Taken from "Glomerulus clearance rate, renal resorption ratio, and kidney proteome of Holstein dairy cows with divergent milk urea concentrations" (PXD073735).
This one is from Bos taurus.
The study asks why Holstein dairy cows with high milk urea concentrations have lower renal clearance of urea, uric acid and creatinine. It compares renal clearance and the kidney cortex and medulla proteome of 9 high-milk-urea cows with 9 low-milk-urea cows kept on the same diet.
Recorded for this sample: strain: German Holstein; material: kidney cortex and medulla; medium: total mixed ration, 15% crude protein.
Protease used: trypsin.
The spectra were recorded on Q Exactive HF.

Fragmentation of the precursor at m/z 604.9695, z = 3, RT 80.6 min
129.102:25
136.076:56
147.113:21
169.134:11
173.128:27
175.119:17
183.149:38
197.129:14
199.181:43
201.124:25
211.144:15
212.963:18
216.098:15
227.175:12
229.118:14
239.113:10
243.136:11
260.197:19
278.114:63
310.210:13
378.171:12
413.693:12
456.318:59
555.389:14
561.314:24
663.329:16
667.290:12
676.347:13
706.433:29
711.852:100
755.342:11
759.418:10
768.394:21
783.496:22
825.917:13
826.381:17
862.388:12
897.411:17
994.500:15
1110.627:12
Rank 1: YNLPGAESLAVDWVTR plus a sodium ion in place of a proton (+21.982 Da), site not determined
Match probability: 40%
Measured neutral mass: 1811.887 Da
Assignments: 136.076 -> imm. Y; 175.119 -> y1+; 278.114 -> b2+; 561.314 -> y4+; 663.329 -> y12++; 676.347 -> y5+; 711.852 -> y13++; 768.394 -> y14++